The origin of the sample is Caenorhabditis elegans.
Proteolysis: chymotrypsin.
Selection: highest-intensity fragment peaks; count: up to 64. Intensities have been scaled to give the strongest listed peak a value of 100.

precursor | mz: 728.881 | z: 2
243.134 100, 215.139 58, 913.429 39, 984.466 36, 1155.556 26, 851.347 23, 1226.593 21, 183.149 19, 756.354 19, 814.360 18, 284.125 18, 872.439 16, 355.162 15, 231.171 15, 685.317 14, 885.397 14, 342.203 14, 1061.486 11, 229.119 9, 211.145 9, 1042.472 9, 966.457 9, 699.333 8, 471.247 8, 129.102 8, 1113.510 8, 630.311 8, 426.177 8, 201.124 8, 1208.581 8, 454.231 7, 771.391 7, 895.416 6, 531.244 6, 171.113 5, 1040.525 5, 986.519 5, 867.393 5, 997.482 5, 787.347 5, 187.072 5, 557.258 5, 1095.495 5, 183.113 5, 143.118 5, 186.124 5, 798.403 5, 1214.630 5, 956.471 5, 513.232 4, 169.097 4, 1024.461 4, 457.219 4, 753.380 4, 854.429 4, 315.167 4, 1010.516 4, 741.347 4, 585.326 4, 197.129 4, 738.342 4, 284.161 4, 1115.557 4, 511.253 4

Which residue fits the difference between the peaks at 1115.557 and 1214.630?
Peak-to-peak difference 99.073; matches valine (V), residue mass 99.068.

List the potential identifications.
IEVEGKDTPADAVL - 99%

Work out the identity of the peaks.
231.171	y2 +VL
585.326	y6
986.519	y10
1115.557	y11 +E
1214.630	y12 +V
243.134	b2 +IE
342.203	b3 +V
471.247	b4 +E
771.391	b7 +GKD
872.439	b8 +T
1040.525	b10 +PA
1155.556	b11 +D
1226.593	b12 +A
753.380	b7-H2O
854.429	b8-H2O
1208.581	b12-H2O
215.139	a2
143.118	internal AV-CO
169.097	internal PA
171.113	internal AV
186.124	internal GK
187.072	internal EG
201.124	internal EV-CO
229.119	internal EV
284.125	internal PAD
315.167	internal EGK
355.162	internal PADA
454.231	internal PADAV